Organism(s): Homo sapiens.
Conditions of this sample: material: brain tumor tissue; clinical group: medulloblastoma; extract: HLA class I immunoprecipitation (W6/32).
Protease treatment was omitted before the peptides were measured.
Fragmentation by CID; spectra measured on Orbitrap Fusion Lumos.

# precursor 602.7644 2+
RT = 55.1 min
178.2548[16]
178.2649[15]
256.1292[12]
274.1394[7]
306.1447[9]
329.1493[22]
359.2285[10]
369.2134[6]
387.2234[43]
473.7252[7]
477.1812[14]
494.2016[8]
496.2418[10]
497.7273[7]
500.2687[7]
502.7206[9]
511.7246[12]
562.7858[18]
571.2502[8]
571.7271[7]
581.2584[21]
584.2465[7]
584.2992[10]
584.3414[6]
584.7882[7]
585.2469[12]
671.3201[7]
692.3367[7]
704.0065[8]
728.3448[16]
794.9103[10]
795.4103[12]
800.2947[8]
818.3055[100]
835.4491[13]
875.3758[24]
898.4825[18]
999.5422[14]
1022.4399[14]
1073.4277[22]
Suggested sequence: TTALPDEDDDL - 90%
Modified residues: none; Intensity explained: 41%; Protein match: GTP-binding nuclear protein Ran (RAN, P62826); Taxon: Homo sapiens; Measured neutral mass: 1203.514 Da
What each peak is: y4 (477.1812), y7 (818.3055), b3 (274.1394), b4 (387.2234), b7 (728.3448), b10 (1073.4277), y7-H2O (800.2947), b3-H2O (256.1292), b4-H2O (369.2134), a4 (359.2285)